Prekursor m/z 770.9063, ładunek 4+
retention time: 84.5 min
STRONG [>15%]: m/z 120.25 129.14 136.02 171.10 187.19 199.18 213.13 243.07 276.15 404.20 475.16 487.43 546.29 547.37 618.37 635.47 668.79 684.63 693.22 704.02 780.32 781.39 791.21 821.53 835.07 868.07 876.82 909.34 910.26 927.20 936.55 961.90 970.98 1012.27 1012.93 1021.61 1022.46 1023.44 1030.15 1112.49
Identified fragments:
276.15 → y2
404.20 → y3
475.16 → y4
546.29 → y5
693.22 → y6
780.32 → y7
909.34 → y8
1022.46 → y9
213.13 → b2
835.07 → b14^2
1030.15 → b18^2
120.25 → imm. F
547.37 → y5 13C
781.39 → y7 13C
1023.44 → y9 13C
Top hit: LVEQLKEERELLTSTTSTIESFAAQEK (strong)
PTMs: none
Mass error: +1.2 ppm
Matched intensity: 37%
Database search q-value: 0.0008
Species: Xenopus laevis
Residues whose order the peaks leave open: L1-V2, E3-S14, T15-T18, E26-K27

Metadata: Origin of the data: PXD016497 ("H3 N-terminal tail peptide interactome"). Sampled organism(s): Xenopus laevis. The protein sample was treated with trypsin for digestion. Data were collected with HCD fragmentation on Orbitrap Fusion. MS2 resolution: low (0.5 m/z tolerance).